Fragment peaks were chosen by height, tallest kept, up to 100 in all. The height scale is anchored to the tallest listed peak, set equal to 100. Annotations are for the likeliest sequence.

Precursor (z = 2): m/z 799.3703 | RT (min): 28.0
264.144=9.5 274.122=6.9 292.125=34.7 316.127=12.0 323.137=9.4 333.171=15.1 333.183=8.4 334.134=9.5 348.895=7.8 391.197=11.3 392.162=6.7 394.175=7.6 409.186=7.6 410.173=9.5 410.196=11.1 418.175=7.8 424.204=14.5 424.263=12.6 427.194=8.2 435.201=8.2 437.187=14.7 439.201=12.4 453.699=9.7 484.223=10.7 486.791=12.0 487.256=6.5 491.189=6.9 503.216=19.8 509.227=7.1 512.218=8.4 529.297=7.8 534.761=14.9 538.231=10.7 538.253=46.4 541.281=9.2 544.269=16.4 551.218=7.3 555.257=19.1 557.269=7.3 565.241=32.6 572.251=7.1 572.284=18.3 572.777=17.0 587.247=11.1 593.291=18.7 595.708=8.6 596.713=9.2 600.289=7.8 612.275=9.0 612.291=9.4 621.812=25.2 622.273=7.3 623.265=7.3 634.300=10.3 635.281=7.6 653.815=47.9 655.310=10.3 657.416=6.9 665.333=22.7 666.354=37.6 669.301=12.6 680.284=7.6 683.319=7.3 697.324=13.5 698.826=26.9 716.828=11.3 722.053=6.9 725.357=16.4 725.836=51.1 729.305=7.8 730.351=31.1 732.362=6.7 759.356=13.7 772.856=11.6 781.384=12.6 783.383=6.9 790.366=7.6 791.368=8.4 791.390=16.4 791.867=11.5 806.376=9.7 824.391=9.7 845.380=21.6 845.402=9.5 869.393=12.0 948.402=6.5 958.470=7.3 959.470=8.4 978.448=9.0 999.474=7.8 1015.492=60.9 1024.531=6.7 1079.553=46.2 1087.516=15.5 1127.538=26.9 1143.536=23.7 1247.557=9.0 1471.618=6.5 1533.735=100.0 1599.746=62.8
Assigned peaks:
mz,ion
1015.492,y9
725.836,y14++
653.815,y12++
1079.553,y11-CH4SO
666.354,y6-CH4SO
292.125,b3
565.241,b6-H2O
730.351,y6
621.812,y12-CH4SO++
1143.536,y11
845.380,y7
503.216,b10++
593.291,y5
572.284,y11++
333.171,y3
534.761,y10-H2O++
437.187,b4-H2O
697.324,y13++
781.384,y7-CH4SO
716.828,y14-H2O++
1247.557,b12-H2O
512.218,b5
959.470,y8 M+1
529.297,y5-CH4SO
790.366,prec-H2O++
622.273,b7-H2O
958.470,y8
274.122,b3-H2O
Call: FGSYGAGIDHM[Oxidation]LADK
Confidence: very strong
Lower-ranked matches: none found
Elemental formula: C70H104N18O23S
Calculated mass: 1596.7242 Da
Mass error: +1.1 ppm
Cleavages seen: 11 of 14
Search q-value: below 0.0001
Species: Caulobacter vibrioides
Observed mass: 1596.726 Da

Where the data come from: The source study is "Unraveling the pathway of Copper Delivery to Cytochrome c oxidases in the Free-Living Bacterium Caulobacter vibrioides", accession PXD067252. The sample analysed here came from Caulobacter vibrioides NA1000. Sample details: strain: NA1000; material: whole cells. The protease here was trypsin. Acquisition was done on timsTOF Pro.